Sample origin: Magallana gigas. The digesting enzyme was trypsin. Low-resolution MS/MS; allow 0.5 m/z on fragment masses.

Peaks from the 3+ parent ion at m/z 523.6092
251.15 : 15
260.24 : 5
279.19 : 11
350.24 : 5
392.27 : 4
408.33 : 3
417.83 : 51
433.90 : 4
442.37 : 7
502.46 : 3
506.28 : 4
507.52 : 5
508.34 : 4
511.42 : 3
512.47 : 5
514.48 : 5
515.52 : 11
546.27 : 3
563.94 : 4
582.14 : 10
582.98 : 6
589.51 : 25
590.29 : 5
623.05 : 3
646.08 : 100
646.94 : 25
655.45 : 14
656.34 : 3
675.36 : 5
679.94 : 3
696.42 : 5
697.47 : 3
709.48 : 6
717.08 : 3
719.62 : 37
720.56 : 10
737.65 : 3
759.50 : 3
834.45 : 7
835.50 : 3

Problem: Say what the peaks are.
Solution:
260.24  y(2)
546.27  y(5)
675.36  y(6)
646.08  y(11)^2
719.62  y(12)^2
279.19  b(2)
392.27  b(3)
512.47  b(8)^2
655.45  b(11)^2
251.15  a(2)

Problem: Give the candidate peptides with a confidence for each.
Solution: MFLFNKIEGNDIK (confidence 99%)

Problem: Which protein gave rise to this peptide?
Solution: Calcium-transporting ATPase (A0A8W8KGA5), residues 366 to 378 (other genes whose proteins hold it: 4).